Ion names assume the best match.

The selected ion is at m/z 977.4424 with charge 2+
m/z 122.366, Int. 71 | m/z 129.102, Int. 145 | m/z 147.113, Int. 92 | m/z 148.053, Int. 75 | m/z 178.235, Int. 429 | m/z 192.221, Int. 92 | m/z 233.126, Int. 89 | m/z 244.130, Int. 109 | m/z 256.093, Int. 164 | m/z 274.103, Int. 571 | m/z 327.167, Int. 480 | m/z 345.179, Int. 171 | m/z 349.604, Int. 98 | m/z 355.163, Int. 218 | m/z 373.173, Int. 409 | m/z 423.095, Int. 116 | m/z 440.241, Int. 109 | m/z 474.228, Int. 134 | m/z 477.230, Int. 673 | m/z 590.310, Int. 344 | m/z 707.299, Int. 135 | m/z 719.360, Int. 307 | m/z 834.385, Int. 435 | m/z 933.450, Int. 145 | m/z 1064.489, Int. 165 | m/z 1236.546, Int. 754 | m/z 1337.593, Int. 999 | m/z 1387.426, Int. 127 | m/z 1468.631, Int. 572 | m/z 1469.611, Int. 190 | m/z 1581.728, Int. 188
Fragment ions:
y13 1337.593
y12 1236.546
y5 477.230
y14 1468.631
b3 274.103
y8 834.385
b4 373.173
y6 590.310
y7 719.360
b4-18 355.163
y15 1581.728
a4 345.179
y10 1064.489
b3-18 256.093
y1-18 129.102
y9 933.450
int SGV 244.130
y1 147.113
Possible sequences:
- ESGVLMTGDMVDEIGTDGK (high, 99%)
Elemental formula: C79H132N20O33S2 | Calculated monoisotopic mass: 1952.8707 Da | Precursor mass error: -0.2 ppm | Intensity explained: 75% | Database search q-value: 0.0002 | Source protein: Delta(24)-sterol reductase (LOC113498100, A0A7E5VZP0) | Location: 263-281 | Observed mass: 1952.870 Da | Stretches of unproven order: E1-G3, G8-D9, G15-G18

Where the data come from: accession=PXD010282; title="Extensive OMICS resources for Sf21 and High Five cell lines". Species listed for the study: Spodoptera frugiperda and Trichoplusia ni. Recorded for this sample: strain: High Five; material: cells; extract: tryptic peptides, high pH reversed-phase prefractionated; method: MaxQuant Andromeda peak list, HCD FTMS. Proteins were cut into peptides with trypsin. Charge deconvolution was applied to those fragments whose charge was readable.